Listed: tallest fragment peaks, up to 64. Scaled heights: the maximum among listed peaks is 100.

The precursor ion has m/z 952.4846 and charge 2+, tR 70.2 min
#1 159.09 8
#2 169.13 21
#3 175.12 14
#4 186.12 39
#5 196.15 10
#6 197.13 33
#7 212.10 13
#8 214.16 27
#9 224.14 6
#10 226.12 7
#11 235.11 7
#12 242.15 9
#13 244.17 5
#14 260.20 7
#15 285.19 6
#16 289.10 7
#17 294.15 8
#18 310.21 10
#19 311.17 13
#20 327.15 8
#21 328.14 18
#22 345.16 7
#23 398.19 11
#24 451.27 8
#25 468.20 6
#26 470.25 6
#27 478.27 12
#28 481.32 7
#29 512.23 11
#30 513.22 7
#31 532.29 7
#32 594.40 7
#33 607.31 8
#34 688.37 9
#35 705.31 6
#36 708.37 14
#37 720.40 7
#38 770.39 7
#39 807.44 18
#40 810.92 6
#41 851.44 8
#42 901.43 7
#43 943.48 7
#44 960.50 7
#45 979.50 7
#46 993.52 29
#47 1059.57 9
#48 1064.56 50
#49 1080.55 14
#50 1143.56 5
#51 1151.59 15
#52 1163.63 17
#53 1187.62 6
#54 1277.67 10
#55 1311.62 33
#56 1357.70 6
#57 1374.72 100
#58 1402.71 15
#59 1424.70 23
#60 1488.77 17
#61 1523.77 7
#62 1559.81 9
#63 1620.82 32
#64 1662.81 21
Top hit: QICANPNVAWVQEYIR (0.99)
Mods: none; Formula: C85H130N24O24S; Mass error: +7.1 ppm; Share of listed intensity explained: 52%; Backbone bonds with an ion: 12 of 15; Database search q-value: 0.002; Organism: Zalophus californianus; Measured neutral mass: 1902.955 Da
Annotation: 175.12 y1 | 451.27 y3 | 708.37 y5 | 807.44 y6 | 993.52 y7 | 1064.56 y8 | 1163.63 y9 | 1277.67 y10 | 1374.72 y11 | 1488.77 y12 | 1559.81 y13 | 1662.81 y14 | 242.15 b2 | 345.16 b3 | 1357.70 y11-NH3 | 224.14 b2-H2O | 327.15 b3-H2O | 328.14 b3-NH3 | 398.19 b4-H2O | 512.23 b5-H2O | 513.22 b5-NH3 | 214.16 a2 | 943.48 p-H2O++ | 212.10 NP internal | 289.10 CAN internal | 311.17 PNV internal | 159.09 imm W

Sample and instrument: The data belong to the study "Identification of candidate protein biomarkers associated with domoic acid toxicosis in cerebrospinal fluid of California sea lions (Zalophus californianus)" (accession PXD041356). In terms of species, the sample is from Zalophus californianus. Post-mortem CSF (100 µg protein) lysed in SDS/TEAB, reduced with DTT, alkylated with chloroacetamide, S-Trap trypsin digestion, C18 cleanup; nano-LC C18 65 min gradient on Orbitrap Fusion Lumos, positive mode, DDA with HCD. Sample details: material: cerebrospinal fluid; setting: stranded animals in rehabilitation, collected post-mortem. Proteolysis: trypsin. The mass spectrometer used for acquisition was Orbitrap Fusion Lumos.